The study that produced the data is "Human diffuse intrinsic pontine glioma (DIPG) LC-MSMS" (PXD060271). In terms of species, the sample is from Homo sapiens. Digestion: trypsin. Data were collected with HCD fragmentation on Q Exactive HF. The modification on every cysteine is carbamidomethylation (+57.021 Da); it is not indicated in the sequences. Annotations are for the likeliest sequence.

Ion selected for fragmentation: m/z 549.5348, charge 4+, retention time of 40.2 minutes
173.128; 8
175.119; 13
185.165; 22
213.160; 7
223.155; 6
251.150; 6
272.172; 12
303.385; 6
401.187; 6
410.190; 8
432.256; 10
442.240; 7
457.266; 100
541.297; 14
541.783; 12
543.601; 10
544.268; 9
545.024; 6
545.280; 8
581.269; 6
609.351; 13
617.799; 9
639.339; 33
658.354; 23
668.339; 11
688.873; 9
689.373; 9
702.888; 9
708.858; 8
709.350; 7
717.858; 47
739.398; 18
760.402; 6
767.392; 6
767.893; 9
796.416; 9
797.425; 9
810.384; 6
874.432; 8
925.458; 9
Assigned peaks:
- y1 +R, 175.119
- y12++, 639.339
- y13++ +V, 688.873
- y14++ +T, 739.398
- b2 +HL, 251.150
- b5 +SQD, 581.269
- b7++ +HT, 410.190
- b7-H2O++, 401.187
- a2, 223.155
- precursor-H2O++++, 545.024
- precursor-NH3++++, 545.280
- y13++ isotope, 689.373
Possible peptides:
* HLSQDHTVPGRPAASELHSR, probability 90%
Mods: none
Calculated monoisotopic mass: 2194.0992 Da
Precursor error: +5.0 ppm
Bond coverage: 6 of 19
Source protein: Histone-lysine N-methyltransferase, H3 lysine-79 specific (DOT1L, Q8TEK3)
Protein positions: 784-803
Order taken from the database: H1-L2, S3-D5, P9-S19